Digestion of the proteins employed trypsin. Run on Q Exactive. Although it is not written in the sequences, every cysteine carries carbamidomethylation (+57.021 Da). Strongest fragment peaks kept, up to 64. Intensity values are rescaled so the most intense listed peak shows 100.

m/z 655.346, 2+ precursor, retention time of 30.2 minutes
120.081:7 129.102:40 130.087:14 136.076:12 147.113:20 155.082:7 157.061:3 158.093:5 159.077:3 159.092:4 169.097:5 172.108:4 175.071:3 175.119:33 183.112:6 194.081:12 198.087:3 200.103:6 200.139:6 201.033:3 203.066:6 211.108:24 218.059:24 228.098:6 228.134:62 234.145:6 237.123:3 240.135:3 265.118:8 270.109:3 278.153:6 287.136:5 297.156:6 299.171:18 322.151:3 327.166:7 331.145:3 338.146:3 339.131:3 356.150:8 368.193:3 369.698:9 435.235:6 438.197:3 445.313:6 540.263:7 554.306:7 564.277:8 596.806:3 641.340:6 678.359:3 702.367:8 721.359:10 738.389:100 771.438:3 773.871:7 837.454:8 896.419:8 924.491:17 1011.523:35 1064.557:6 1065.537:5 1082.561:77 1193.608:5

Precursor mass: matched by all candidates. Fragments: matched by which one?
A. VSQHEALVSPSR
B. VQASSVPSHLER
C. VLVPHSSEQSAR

B. Matched b and y ion counts: 1 for A, 11 for B and 2 for C.

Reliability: very strong, 99%
What each peak is: 157.061 (int. SS-H2O), 158.093 (y1-NH3), 159.077 (int. AS), 172.108 (int. QA-CO), 175.071 (int. SS), 175.119 (y1), 200.103 (int. QA), 200.139 (a2), 211.108 (b2-NH3), 228.134 (b2), 287.136 (y2-NH3), 299.171 (b3), 322.151 (int. PSH), 368.193 (b4-H2O), 369.698 (y6²⁺), 435.235 (int. PSHL), 554.306 (y4), 564.277 (int. PSHLE), 596.806 (y11-H2O²⁺), 641.340 (y5), 721.359 (y6-NH3), 738.389 (y6), 837.454 (y7), 924.491 (y8), 1011.523 (y9), 1064.557 (y10-H2O), 1065.537 (y10-NH3), 1082.561 (y10)